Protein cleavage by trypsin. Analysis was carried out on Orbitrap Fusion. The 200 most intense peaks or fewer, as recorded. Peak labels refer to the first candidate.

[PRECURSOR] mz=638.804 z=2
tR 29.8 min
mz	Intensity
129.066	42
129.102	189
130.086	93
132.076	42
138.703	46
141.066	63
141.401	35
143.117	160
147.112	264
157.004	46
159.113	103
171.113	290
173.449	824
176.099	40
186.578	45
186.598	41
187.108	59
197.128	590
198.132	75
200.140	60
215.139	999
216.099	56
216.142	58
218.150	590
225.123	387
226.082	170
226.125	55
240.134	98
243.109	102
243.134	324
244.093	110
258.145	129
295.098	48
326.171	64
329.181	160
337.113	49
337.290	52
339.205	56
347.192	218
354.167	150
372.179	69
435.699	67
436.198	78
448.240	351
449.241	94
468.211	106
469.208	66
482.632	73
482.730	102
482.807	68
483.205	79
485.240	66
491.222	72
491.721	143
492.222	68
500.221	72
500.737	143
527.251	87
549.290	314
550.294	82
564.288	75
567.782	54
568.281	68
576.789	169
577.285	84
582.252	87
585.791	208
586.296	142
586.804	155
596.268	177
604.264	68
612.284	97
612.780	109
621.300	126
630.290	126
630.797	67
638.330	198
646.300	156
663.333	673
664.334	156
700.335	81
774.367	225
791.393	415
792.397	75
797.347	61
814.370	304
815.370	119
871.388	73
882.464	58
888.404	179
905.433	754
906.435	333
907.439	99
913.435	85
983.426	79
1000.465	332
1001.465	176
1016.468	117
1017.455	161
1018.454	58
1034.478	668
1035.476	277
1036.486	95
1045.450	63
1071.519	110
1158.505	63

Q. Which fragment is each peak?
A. 129.102 [y1-H2O+]; 130.086 [y1-NH3+]; 147.112 [y1+]; 200.140 [y2-H2O+]; 215.139 [a2+]; 216.099 [NT internal]; 216.142 [a2+ 13C]; 218.150 [y2+]; 225.123 [b2-H2O+]; 226.082 [EN-H2O internal]; 226.125 [b2-H2O+ 13C]; 243.109 [NQ internal]; 243.134 [b2+]; 244.093 [EN internal]; 329.181 [y3-H2O+]; 347.192 [y3+]; 354.167 [b3-H2O+]; 372.179 [b3+]; 448.240 [y4+]; 449.241 [y4+ 13C]; 468.211 [b4-H2O+]; 485.240 [LENQ internal]; 549.290 [y5+]; 550.294 [y5+ 13C]; 596.268 [b5-H2O+]; 630.290 [p-NH3++]; 630.797 [p-NH3++ 13C]; 646.300 [y6-NH3+]; 663.333 [y6+]; 664.334 [y6+ 13C]; 774.367 [y7-NH3+]; 791.393 [y7+]; 792.397 [y7+ 13C]; 888.404 [y8-NH3+]; 905.433 [y8+]; 906.435 [y8+ 13C]; 907.439 [y8+ 13C2]; 1016.468 [y9-H2O+]; 1017.455 [y9-NH3+]; 1018.454 [y9-NH3+ 13C]; 1034.478 [y9+]; 1035.476 [y9+ 13C]; 1036.486 [y9+ 13C2]

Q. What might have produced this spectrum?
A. ELENQNTTEAK - 0.99

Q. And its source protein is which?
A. Ribonuclease J (rnj, C0CX20, [Clostridium] asparagiforme), residues 8 to 18.

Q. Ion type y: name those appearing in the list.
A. y1, y2, y3, y4, y5, y6, y7, y8 and y9.

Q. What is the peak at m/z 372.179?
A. m/z 372.179 = b3+; the first 3 residues (ELE), charge 1+.

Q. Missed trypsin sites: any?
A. Zero missed sites.